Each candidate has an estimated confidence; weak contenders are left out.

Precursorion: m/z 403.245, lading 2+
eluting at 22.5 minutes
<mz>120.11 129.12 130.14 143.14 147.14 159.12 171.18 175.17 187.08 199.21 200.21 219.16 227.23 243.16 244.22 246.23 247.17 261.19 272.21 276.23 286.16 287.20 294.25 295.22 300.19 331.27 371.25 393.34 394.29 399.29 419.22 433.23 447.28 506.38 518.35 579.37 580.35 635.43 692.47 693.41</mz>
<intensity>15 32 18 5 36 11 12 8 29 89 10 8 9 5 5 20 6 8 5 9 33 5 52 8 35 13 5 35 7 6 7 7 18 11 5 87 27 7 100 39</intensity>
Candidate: IGELFVK
Confidence: moderate
Could also be: LIGEVFK, very low
More than one peptide fits the precursor and some of the fragments.
Peaks accounted for, taking the likeliest candidate: 147.14 y1; 246.23 y2; 393.34 y3; 506.38 y4; 635.43 y5; 692.47 y6; 171.18 b2; 300.19 b3; 129.12 y1-H2O; 143.14 a2; 272.21 a3; 120.11 Imm-F; 693.41 y6 M+1

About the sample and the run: Sample source (organism): Nitrosopumilus maritimus SCM1. Experimental condition: strain: SCM1; material: whole cells; medium: trace metal clean medium with 1 mM ammonia. Cleavage enzyme: trypsin. Measured on Orbitrap Fusion. Expect fragment mass errors of up to 0.5 m/z.